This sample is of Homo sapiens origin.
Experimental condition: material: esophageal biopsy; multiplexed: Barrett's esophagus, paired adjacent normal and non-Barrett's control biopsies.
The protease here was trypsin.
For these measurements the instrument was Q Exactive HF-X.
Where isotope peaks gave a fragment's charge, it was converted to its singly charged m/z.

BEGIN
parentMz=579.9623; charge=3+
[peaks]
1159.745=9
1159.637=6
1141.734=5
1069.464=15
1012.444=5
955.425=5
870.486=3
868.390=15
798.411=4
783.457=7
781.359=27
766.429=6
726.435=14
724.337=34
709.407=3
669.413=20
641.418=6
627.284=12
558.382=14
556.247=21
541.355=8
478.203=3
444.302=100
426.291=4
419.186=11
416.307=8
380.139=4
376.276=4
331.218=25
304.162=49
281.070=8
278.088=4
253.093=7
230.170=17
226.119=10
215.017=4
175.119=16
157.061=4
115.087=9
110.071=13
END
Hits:
- (+229.16)-TLPQGGSSGPAHDER - 0.99
Modifications: a TMT 6/10/11-plex tag on the N-terminus; Calculated monoisotopic mass: 1736.8645 Da; Precursor mass error: +0.3 ppm; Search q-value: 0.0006; From protein: F-box only protein 38 (FBXO38, Q6PIJ6); Organism: Homo sapiens
Peak identities: [(110.071, "imm. H"), (175.119, "y1"), (226.119, "PQ internal"), (230.170, "whole tag"), (253.093, "HD internal"), (304.162, "y2"), (331.218, "b1"), (416.307, "a2"), (419.186, "y3"), (426.291, "b2-H2O"), (444.302, "b2"), (541.355, "b3"), (556.247, "y4"), (627.284, "y5"), (641.418, "a4"), (669.413, "b4"), (709.407, "b5-NH3"), (724.337, "y6"), (726.435, "b5"), (766.429, "b6-NH3"), (781.359, "y7"), (783.457, "b6"), (868.390, "y8"), (870.486, "b7"), (955.425, "y9"), (1012.444, "y10"), (1069.464, "y11")]